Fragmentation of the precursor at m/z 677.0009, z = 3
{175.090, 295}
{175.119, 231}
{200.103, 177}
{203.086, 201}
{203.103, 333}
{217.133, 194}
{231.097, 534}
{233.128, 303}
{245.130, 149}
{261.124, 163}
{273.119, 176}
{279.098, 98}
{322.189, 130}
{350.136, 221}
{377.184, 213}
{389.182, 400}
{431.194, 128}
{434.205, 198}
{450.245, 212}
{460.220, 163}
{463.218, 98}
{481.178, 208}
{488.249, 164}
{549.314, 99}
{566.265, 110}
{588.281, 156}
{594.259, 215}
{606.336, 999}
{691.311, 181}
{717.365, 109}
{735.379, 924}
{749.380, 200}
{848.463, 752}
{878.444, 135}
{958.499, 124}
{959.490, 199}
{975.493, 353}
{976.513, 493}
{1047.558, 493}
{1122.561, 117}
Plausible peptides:
#1 MAYDLPYQAQLEGVQFR (99%)
Modified residues: none
Chemical formula: C92H137N23O27S
Calculated monoisotopic mass: 2027.9775 Da
Precursor mass error: +1.7 ppm
Share of listed intensity explained: 72%
Bonds covered: 13 of 16
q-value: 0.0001
Taxon: Dreissena polymorpha
Order not shown by the fragments: M1-A2, Y3-D4, Y7-Q8
Peak labels:
{175.090, 295} (a2)
{175.119, 231} (y1)
{200.103, 177} (internal QA)
{203.086, 201} (b2)
{203.103, 333} (?)
{217.133, 194} (?)
{231.097, 534} (?)
{233.128, 303} (internal PY-CO)
{245.130, 149} (?)
{261.124, 163} (internal PY)
{273.119, 176} (?)
{279.098, 98} (internal YD)
{322.189, 130} (y2)
{350.136, 221} (internal AYD)
{377.184, 213} (?)
{389.182, 400} (internal PYQ)
{431.194, 128} (?)
{434.205, 198} (?)
{450.245, 212} (y3)
{460.220, 163} (internal PYQA)
{463.218, 98} (internal AYDL)
{481.178, 208} (b4)
{488.249, 164} (?)
{549.314, 99} (y4)
{566.265, 110} (a5)
{588.281, 156} (internal PYQAQ)
{594.259, 215} (b5)
{606.336, 999} (y5)
{691.311, 181} (b6)
{717.365, 109} (y6-H2O)
{735.379, 924} (y6)
{749.380, 200} (?)
{848.463, 752} (y7)
{878.444, 135} (?)
{958.499, 124} (?)
{959.490, 199} (y8-NH3)
{975.493, 353} (?)
{976.513, 493} (y8)
{1047.558, 493} (y9)
{1122.561, 117} (?)

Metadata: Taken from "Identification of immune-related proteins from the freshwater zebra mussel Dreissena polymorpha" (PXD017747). Biological source: Dreissena polymorpha. Protease for the digest: trypsin. Run on Q Exactive HF.